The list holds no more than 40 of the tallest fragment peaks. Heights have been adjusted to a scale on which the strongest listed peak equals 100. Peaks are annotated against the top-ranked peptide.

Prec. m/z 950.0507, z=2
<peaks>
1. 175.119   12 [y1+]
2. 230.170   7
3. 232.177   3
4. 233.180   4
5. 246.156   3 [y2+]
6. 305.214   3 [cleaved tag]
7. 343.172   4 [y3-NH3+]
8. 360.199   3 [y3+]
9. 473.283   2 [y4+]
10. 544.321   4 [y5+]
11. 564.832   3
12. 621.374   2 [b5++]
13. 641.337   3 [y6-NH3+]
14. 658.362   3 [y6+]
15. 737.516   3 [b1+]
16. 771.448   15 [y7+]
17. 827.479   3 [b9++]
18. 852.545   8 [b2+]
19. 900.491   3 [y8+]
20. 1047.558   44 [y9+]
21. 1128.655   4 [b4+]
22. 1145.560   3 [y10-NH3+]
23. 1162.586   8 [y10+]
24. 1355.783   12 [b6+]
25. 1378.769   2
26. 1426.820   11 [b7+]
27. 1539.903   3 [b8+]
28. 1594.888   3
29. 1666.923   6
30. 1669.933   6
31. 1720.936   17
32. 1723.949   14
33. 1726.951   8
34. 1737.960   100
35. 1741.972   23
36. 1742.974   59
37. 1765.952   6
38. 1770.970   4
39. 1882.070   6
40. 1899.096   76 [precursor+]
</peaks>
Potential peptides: {"(tmtpro)-K(tmtpro)DFELNALNAR": 0.99}
Modified residues: a TMTpro tag on the N-terminus and a TMTpro tag on K1 | Elemental formula: C72[13C]14H141N19[15N]4O24 | Calculated monoisotopic mass: 1898.0871 Da | Mass error: -0.1 ppm | Share of listed intensity explained: 46% | Backbone bonds with an ion: 10 of 10 | Protein: Myosin-7 (MYH7, P12883) | Residues: 1083-1093 | Precursor neutral mass: 1898.087 Da | Order not fixed by the main ion series: none

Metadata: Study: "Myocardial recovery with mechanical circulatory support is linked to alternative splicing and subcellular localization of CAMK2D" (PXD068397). Sample species: Homo sapiens. Digest: trypsin. The peptides were measured on Q Exactive HF-X. Multiply charged fragments may be listed at their singly charged m/z, since the data were charge-deconvoluted.